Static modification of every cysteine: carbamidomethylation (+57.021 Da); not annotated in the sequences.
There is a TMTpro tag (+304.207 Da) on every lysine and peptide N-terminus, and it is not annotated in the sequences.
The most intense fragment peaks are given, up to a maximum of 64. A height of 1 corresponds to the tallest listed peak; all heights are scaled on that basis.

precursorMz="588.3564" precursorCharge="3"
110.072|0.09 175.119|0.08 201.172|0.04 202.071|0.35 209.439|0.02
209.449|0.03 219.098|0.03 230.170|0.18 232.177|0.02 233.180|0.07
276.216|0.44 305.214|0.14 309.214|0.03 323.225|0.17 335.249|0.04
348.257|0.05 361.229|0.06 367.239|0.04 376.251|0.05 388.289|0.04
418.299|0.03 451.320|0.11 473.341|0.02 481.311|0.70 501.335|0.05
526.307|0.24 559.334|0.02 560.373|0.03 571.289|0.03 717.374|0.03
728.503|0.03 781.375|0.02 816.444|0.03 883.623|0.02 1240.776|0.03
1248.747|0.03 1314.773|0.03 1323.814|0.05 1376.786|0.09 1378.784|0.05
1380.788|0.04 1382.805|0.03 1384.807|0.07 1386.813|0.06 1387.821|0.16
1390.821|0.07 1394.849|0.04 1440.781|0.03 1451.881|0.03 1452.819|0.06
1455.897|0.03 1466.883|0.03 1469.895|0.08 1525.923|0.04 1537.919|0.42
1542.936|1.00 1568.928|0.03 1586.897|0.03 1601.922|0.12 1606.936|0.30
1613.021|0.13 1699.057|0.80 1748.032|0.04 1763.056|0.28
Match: AM[Oxidation]EEVKK
Reliability: 90%
Alternative assignments: none
Modifications: oxidation on M2; Elemental formula: C59[13C]21H138N12[15N]6O22S; Calculated monoisotopic mass: 1762.0480 Da; Precursor mass error: -0.4 ppm; Cleavages seen: 5 of 6
Peak identities: 305.21 tag ion | 348.26 a1 | 376.25 b1 | 451.32 y1 | 717.37 b4-CH4SO | 781.38 b4 | 816.44 b5-CH4SO | 883.62 y2 | 1240.78 y5 | 1248.75 b6-CH4SO | 1323.81 y6-CH4SO | 1387.82 y6 | 1763.06 parent

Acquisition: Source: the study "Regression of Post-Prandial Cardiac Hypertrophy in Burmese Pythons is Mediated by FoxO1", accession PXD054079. Sample organism: Python bivittatus. The study asks how post-prandial cardiac hypertrophy in Burmese pythons regresses during fasting after a meal. Python ventricular tissue from several feeding timepoints (2 pythons per timepoint, 2 preparations per ventricle) was profiled by TMT-based proteomics alongside transcriptomics, and FoxO1 function was tested in cultured cardiomyocytes treated with post-fed python plasma. Sample conditions: material: heart ventricle tissue; mixed: pooled feeding timepoints (TMT multiplex). The proteins underwent trypsin digestion. The instrument was Q Exactive HF-X. Fragments with a clear isotope pattern were recalculated as singly charged ions.